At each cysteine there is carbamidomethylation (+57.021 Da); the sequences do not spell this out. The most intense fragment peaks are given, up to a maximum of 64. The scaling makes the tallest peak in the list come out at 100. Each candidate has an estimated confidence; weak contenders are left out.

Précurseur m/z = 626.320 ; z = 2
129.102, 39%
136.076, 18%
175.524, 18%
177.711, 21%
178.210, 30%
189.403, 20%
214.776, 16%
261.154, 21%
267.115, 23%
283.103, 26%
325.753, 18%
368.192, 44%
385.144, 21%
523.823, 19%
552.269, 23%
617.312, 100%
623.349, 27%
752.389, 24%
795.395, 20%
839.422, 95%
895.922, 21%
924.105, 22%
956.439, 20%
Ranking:
1) QGGGISETFTVR | 0.90
Formula: C53H86N16O19 | Theoretical neutral mass: 1250.6255 Da | Matched intensity: 46% | Bond coverage: 3 of 11 | From protein: Large ribosomal subunit protein bL19 (rplS, A0QV42) | Location: 50-61 | Neutral mass: 1250.625 Da
Identified fragments: {"623.349": "y(5)", "752.389": "y(6)", "839.422": "y(7)", "368.192": "y(6)-NH3^2", "283.103": "b(4)-NH3", "617.312": "p-H2O^2"}

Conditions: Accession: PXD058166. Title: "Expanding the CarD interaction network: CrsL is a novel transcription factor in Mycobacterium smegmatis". Species of origin: Mycolicibacterium smegmatis. Conditions of this sample: material: cells; genotype: wild type (untagged); time: stationary phase (24 h); medium: Middlebrook 7H9 with 0.2% glycerol and 0.05% Tween 80; extract: anti-FLAG immunoprecipitation eluate. The peptides come from proteins digested with trypsin. Spectra were recorded on Orbitrap Fusion Lumos using HCD fragmentation.